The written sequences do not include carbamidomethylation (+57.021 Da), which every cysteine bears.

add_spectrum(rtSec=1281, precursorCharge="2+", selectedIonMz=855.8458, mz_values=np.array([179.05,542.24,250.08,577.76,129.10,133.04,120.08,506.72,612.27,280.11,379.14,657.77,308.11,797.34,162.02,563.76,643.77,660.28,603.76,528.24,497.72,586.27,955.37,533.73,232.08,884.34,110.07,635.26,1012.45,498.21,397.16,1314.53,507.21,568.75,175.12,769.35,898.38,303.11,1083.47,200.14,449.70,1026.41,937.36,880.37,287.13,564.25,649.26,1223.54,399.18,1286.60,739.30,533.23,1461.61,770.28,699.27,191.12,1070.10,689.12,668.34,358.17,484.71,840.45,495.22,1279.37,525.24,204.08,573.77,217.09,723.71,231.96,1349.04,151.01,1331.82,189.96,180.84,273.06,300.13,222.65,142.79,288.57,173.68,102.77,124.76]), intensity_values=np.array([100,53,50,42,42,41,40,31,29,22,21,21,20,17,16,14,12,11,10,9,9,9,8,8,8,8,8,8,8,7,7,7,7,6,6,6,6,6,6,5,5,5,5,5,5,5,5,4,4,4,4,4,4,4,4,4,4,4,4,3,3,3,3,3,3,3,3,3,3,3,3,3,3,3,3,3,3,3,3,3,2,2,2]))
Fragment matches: 179.05 = y1; 250.08 = y2; 397.16 = y3; 699.27 = y6; 200.14 = b2; 660.28 = b6; 797.34 = b7; 399.18 = b7++; 898.38 = b8; 449.70 = b8++; 1012.45 = b9; 506.72 = b9++; 1083.47 = b10; 542.24 = b10++; 577.76 = b11++; 1314.53 = b12; 657.77 = b12++; 1461.61 = b13; 232.08 = y2-H2O; 379.14 = y3-H2O; 528.24 = b5-NH3; 880.37 = b8-H2O; 497.72 = b9-H2O++; 498.21 = b9-NH3++; 533.23 = b10-H2O++; 533.73 = b10-NH3++; 568.75 = b11-H2O++; 649.26 = b12-NH3++; 769.35 = a7; 280.11 = CF-CO internal; 287.13 = TNA internal; 303.11 = AAC internal; 308.11 = CF internal; 358.17 = TNAA internal; 110.07 = imm H; 120.08 = imm F; 133.04 = imm C(cam)
Match: KASEEDHTNAACFAC, probability 99%
Modified residues: only the fixed ones
Calculated mass: 1709.6774 Da
Precursor error: -0.2 ppm
Explained intensity: 69%
Bond coverage: 10 of 14
From protein: Caspase-7 (CASP7, P55210)
Location: 125-139
Observed mass: 1709.677 Da
Specificity: one end was not made by the enzyme

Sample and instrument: The biological material was derived from Homo sapiens. Digestion: trypsin. Which instrument and fragmentation? LTQ Orbitrap Velos and HCD.